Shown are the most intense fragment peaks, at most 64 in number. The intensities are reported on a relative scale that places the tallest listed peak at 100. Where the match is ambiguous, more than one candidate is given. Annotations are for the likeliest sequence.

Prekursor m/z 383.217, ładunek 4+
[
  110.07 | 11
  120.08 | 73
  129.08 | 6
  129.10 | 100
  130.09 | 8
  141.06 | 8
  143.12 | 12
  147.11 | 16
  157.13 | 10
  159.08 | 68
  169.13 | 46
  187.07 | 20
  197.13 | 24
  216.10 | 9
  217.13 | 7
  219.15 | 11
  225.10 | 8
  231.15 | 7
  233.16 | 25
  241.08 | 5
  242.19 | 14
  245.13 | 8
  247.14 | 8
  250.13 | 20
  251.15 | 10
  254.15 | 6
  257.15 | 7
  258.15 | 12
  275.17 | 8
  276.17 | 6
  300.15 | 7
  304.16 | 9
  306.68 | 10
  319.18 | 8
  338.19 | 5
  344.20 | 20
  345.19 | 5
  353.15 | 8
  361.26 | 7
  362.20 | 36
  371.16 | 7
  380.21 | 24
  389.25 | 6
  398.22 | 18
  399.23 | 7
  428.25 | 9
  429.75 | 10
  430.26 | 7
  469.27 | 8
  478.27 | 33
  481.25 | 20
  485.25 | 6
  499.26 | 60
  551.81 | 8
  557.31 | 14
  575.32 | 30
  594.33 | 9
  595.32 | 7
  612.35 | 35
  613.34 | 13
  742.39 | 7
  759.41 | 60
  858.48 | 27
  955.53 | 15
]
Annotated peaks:
- y1 +K, 147.11
- y2 +Q, 275.17
- y3 +S, 362.20
- y4 +H, 499.26
- y4^2, 250.13
- y5 +I, 612.35
- y5^2, 306.68
- y6 +F, 759.41
- y6^2, 380.21
- y7 +V, 858.48
- y7^2, 429.75
- y8 +P, 955.53
- y8^2, 478.27
- y8^3, 319.18
- y9^2 +F, 551.81
- b2 +DA, 187.07
- b3 +I, 300.15
- b4 +K, 428.25
- b5 +F, 575.32
- y1-18, 129.10
- y1-17, 130.09
- y3-18, 344.20
- y4-18, 481.25
- y5-18, 594.33
- y5-17, 595.32
- y6-17, 742.39
- y8-18^2, 469.27
- b5-18, 557.31
- a2, 159.08
- int. PV-28, 169.13
- int. PV, 197.13
- int. SQ, 216.10
- int. FP-28, 217.13
- int. VF-28, 219.15
- int. HS, 225.10
- int. IK, 242.19
- int. FP, 245.13
- int. VF, 247.14
- int. IH, 251.15
- int. KF, 276.17
- int. HSQ, 353.15
- int. IKF, 389.25
- int. FIH, 398.22
- int. FIHS, 485.25
- H immonium, 110.07
- F immonium, 120.08
Assignment: DAIKFPVFIHSQK (0.99)
Formula: C73H112N18O18 | Bond coverage: 11 of 12 | Observed mass: 1528.839 Da

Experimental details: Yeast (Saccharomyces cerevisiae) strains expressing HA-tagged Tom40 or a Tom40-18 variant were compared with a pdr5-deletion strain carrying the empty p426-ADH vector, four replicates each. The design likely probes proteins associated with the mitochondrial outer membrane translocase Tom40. Sample details: organism: Saccharomyces cerevisiae. The protease here was trypsin. MS/MS fragmentation: HCD.